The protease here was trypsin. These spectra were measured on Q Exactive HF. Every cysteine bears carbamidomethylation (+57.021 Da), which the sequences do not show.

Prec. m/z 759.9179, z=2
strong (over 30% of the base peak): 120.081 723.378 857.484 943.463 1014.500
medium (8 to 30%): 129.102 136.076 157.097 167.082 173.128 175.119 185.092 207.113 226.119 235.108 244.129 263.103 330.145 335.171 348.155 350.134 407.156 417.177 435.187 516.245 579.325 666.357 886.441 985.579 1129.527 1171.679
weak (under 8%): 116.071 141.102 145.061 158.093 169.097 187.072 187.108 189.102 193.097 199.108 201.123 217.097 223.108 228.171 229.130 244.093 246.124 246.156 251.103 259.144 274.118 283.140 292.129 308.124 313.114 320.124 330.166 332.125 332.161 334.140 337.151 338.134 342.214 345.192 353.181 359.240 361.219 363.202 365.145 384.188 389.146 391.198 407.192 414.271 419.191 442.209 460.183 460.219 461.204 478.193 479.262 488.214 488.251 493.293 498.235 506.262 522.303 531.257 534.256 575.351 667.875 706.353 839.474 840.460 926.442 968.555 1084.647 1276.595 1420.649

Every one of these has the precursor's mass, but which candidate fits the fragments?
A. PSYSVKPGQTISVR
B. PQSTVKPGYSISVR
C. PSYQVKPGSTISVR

PSYSVKPGQTISVR (A). Looking at matched b and y ions, we get 13 for A, 3 for B and 7 for C.

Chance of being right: 99%
Interpreted peaks: 136.08 immonium Y, 157.10 a2, 158.09 y1-NH3, 167.08 b2-H2O, 175.12 y1, 185.09 b2, 283.14 internal PGQ, 320.12 internal SYS-H2O, 330.15 b3-H2O, 338.13 internal SYS, 348.16 b3, 361.22 y3, 384.19 internal PGQT, 407.19 a4, 417.18 b4-H2O, 435.19 b4, 493.29 y9²⁺, 506.26 a5, 516.25 b5-H2O, 534.26 b5, 575.35 y5, 667.88 y12²⁺, 839.47 y8-H2O, 840.46 y8-NH3, 857.48 y8, 968.56 y9-NH3, 985.58 y9, 1084.65 y10, 1171.68 y11